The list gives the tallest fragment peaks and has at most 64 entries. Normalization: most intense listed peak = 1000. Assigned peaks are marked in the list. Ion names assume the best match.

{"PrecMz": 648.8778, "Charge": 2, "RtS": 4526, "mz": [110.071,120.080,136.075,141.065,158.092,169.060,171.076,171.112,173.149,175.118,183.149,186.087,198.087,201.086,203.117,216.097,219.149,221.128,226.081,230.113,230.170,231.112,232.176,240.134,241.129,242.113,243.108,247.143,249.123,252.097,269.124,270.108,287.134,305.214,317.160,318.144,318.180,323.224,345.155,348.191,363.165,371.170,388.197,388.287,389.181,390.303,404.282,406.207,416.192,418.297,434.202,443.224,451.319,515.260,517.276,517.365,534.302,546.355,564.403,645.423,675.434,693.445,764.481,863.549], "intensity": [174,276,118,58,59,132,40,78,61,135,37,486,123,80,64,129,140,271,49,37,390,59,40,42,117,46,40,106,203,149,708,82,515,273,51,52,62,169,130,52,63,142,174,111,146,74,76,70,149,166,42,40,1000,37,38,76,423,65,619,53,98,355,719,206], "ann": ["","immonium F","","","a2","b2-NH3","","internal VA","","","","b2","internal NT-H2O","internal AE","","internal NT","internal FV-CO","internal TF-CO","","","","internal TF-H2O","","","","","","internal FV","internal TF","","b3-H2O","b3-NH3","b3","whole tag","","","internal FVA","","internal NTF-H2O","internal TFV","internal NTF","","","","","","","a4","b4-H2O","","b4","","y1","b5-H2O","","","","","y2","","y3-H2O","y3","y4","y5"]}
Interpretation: ANTFVAELK(tmtpro), 99%
Molecular formula: C53[13C]7H98N12[15N]2O17
Calculated monoisotopic mass: 1295.7410 Da
Share of listed intensity explained: 68%
Backbone bonds with an ion: 7 of 8
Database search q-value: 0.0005
Protein: Malate dehydrogenase, mitochondrial (Mdh2, P08249)
Organism: Mus musculus
Measured neutral mass: 1295.741 Da

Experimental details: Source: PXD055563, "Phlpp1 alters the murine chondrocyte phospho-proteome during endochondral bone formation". The sample analysed here came from Mus musculus. Conditions of this sample: material: chondrocytes; extract: total protein (unenriched); fraction: 11. enzyme=trypsin. Data were collected on Orbitrap Fusion Lumos.